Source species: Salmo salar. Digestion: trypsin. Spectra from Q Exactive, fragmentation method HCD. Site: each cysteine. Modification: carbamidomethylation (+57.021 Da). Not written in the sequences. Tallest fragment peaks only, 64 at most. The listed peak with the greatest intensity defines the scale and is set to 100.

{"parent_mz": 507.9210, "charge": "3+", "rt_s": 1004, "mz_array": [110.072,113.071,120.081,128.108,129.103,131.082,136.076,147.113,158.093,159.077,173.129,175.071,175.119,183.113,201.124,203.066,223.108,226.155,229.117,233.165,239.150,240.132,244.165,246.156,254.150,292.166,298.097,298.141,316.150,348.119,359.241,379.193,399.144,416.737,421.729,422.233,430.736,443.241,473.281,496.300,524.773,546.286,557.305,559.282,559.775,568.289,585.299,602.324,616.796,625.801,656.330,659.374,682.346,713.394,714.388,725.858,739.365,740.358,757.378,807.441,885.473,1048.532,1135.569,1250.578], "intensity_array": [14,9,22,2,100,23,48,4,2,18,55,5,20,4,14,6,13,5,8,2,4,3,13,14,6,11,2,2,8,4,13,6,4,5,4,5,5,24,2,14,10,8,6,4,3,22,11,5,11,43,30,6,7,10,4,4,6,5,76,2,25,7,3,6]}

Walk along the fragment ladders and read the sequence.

Precursor m/z = 507.9210, charge = 3+, neutral mass = 1520.741 Da.

y ladder as read from the C-terminus, with water plus a proton (19.018) as the base:
y1 175.119: +156.101 = R
y2 246.156: +71.037 = A
y3 359.241: +113.085 = L/I
y4 496.300: +137.059 = H
y5 656.330: +160.030 = C(+57.02)
y6 757.378: +101.048 = T
y7 885.473: +128.095 = K
y8 1048.532: +163.059 = Y
y9 1135.569: +87.037 = S
From the last y ion up to MH+: 386.18 = an unread stretch

Combined: (386.18 Da)SYKTCHLAR. These steps give only the mass of each gap. Mass does not tell L from I, so L stands for either.

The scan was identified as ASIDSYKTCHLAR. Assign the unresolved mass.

386.18 = ASID (calculated 386.180)
Total: 1520.741 Da calculated, 1520.741 Da from the precursor.

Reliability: 0.99
Explained peaks:
110.072 Imm-H
131.082 a2
136.076 Imm-Y
158.093 y1-NH3
159.077 b2
173.129 int. SI-CO
175.071 int. DS-CO
175.119 y1
183.113 int. SI-H2O
201.124 int. SI
203.066 int. DS
229.117 int. ID
244.165 a3
246.156 y2
254.150 b3-H2O
292.166 int. YK
298.097 int. CH
298.141 int. SID-H2O
316.150 int. SID
359.241 y3
379.193 y6^2
399.144 int. TCH
443.241 y7^2
496.300 y4
524.773 y8^2
559.282 y9-H2O^2
559.775 y9-NH3^2
568.289 y9^2
616.796 y10-H2O^2
625.801 y10^2
656.330 y5
682.346 y11^2
725.858 y12^2
739.365 y6-H2O
740.358 y6-NH3
757.378 y6
885.473 y7
1048.532 y8
1135.569 y9
Apparently also in the isolation window: VREAEKFLTSNPK (3+), giving y1 147.113, y5 546.286, b5 585.299, y6 659.374, b6 713.394